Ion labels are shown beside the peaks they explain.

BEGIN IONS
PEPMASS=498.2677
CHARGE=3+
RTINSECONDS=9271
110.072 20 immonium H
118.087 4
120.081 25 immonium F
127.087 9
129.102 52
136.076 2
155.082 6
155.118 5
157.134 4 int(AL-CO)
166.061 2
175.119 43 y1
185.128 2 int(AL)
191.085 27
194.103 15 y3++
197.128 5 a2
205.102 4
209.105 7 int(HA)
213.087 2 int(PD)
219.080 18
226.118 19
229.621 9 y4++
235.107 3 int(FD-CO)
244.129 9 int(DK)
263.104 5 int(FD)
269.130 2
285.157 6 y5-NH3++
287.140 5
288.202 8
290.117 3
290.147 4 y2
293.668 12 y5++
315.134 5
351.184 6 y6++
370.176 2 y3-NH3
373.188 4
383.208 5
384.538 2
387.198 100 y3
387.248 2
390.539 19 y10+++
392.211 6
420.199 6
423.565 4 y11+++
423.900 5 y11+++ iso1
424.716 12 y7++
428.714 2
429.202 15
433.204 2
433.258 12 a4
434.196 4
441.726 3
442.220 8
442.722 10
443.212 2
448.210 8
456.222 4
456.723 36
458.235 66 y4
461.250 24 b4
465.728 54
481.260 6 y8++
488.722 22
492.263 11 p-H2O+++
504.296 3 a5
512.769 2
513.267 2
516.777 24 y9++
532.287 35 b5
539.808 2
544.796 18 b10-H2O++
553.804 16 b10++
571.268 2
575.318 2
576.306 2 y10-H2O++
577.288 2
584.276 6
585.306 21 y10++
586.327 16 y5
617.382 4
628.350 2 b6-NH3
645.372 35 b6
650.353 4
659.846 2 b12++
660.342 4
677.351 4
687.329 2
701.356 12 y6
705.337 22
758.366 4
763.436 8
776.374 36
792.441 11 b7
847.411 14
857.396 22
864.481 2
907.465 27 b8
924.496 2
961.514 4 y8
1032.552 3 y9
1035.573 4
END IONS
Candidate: [Gln->pyro-Glu]-QLVHALFDKAPDR, near certain
Mods: cyclisation to pyroglutamate on the N-terminus | Chemical formula: C68H105N19O19 | Calculated mass: 1491.7834 Da | Precursor mass error: -1.4 ppm | Cleavages seen: 11 of 12 | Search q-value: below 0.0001

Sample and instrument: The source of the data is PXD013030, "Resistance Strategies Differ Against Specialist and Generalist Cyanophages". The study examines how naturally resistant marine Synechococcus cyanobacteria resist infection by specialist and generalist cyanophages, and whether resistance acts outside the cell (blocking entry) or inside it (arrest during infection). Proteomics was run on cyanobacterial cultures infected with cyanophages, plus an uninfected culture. Experimental condition: organism: Synechococcus; treatment: uninfected. The digest was prepared with trypsin. Run on Q Exactive, fragmented with HCD.